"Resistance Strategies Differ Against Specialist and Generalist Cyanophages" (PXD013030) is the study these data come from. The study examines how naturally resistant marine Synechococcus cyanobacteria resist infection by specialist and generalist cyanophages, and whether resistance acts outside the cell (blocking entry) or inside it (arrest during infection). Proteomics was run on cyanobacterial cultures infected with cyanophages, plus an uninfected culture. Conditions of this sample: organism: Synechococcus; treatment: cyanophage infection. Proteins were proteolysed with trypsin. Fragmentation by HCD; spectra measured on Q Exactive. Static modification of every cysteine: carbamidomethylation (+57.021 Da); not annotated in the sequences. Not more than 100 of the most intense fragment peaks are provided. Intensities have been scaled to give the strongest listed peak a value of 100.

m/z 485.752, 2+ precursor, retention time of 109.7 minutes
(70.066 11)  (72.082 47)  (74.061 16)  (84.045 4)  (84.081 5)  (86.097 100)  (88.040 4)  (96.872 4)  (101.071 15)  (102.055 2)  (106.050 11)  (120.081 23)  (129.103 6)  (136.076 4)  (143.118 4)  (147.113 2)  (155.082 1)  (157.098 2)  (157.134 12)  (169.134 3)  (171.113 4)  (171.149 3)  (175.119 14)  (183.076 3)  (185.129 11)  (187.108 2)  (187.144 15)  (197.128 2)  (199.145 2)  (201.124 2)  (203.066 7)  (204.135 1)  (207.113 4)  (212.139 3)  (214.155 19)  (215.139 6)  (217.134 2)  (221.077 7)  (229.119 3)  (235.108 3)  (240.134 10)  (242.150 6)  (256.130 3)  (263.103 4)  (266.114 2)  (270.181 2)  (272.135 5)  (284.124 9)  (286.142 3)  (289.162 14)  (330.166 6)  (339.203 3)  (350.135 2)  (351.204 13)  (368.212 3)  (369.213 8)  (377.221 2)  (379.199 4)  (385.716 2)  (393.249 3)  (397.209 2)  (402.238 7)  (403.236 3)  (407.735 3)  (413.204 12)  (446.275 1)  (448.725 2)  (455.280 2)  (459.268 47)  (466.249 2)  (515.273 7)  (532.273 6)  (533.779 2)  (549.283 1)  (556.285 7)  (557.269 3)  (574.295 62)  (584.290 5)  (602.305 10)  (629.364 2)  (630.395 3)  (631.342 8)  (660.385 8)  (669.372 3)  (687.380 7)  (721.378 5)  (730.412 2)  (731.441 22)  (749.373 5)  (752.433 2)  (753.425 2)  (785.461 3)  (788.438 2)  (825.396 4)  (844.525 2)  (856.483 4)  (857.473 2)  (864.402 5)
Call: (pyro)-QATLDGINR
Confidence: firm, 99%
Mods: cyclisation to pyroglutamate on the N-terminus
Monoisotopic mass: 969.4880 Da
Cleavages seen: 6 of 8
Annotated peaks: T immonium 74.061, a1+ 84.045, L/I immonium 86.097, D immonium 88.040, Q immonium 101.071, a2+ 155.082, y1+ 175.119, b2+ 183.076, a3+ 256.130, b3-H2O+ 266.114, y2-NH3+ 272.135, b3+ 284.124, internal LDG 286.142, y2+ 289.162, internal TLD 330.166, a4+ 369.213, b4-H2O+ 379.199, y7-H2O++ 385.716, b4+ 397.209, y4+ 459.268, y5-H2O+ 556.285, y5-NH3+ 557.269, y5+ 574.295, y6-H2O+ 669.372, y6+ 687.380